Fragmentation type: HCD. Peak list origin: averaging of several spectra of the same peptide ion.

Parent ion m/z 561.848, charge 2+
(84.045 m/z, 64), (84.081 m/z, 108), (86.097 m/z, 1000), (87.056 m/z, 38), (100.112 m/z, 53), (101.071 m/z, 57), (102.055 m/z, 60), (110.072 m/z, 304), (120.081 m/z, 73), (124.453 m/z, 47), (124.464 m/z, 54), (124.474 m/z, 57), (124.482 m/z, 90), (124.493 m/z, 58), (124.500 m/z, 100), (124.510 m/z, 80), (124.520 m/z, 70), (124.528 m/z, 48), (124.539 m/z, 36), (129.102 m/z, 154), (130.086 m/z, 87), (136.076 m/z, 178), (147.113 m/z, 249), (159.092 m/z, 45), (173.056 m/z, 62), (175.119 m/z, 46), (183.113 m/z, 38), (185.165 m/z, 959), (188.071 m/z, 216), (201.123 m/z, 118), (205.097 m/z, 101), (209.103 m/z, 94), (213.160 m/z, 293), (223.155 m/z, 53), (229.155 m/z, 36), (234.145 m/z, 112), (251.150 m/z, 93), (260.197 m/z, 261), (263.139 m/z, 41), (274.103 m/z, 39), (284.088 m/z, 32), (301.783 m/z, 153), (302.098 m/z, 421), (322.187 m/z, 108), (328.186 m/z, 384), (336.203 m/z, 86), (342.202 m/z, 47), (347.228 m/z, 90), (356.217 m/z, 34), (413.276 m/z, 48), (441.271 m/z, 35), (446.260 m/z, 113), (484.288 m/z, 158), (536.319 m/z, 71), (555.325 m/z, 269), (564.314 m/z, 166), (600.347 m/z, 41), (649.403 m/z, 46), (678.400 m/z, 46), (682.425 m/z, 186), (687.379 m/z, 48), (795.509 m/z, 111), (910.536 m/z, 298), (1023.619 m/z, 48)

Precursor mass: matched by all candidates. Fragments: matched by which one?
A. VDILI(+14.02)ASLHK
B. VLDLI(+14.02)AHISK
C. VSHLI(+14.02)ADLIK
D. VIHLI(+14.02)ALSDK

The answer is B. Per candidate, the matched b and y ions number 8 for A, 12 for B, 3 for C and 4 for D.

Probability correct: 99%
Labelled peaks:
  147.113 y1 +K
  234.145 y2 +S
  347.228 y3 +I
  484.288 y4 +H
  555.325 y5 +A
  682.425 y6 +I(+14.02)
  795.509 y7 +L
  910.536 y8 +D
  1023.619 y9 +L
  213.160 b2 +VL
  328.186 b3 +D
  441.271 b4 +L
  129.102 y1-18
  130.086 y1-17
  185.165 a2
  413.276 a4
  183.113 int(IS-18)
  201.123 int(IS)
  209.103 int(AH)
  223.155 int(HI-28)
  251.150 int(HI)
  322.187 int(AHI)
  336.203 int(I(+14.02)AH)
  342.202 int(LDL)
  356.217 int(DLI(+14.02))
  84.081 Imm-K-17
  86.097 Imm-L/I
  110.072 Imm-H